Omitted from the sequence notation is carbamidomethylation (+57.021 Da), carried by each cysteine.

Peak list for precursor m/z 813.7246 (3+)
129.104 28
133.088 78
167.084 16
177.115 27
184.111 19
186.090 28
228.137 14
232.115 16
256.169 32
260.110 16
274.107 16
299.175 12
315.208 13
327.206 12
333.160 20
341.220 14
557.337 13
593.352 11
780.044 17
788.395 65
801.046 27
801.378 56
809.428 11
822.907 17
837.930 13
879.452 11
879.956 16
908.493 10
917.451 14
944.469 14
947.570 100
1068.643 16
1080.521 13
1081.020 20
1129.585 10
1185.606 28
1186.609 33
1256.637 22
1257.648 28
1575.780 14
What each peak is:
1575.780	y16
788.395	y16(2+)
837.930	y17(2+)
186.090	b2
333.160	b3
129.104	y1-H2O
Interpretation: GQFMTEAVPAGDGAMSAVMGLDRK
Est. probability: 0.60
Another precursor seems to contribute: VGVIAGGYVTDGFITR/2 at m/z 812.95, with b3 256.169, y5 593.352, y7 809.428, y8 908.493, y11 1185.606, y12 1256.637

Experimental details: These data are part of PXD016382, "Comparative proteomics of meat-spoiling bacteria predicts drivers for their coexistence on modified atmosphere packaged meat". Recorded for this sample: material: bacterial cells; medium: meat simulation medium; time: exponential growth phase. The peptides result from digestion with trypsin. Instrument and fragmentation method: Q Exactive HF-X, HCD.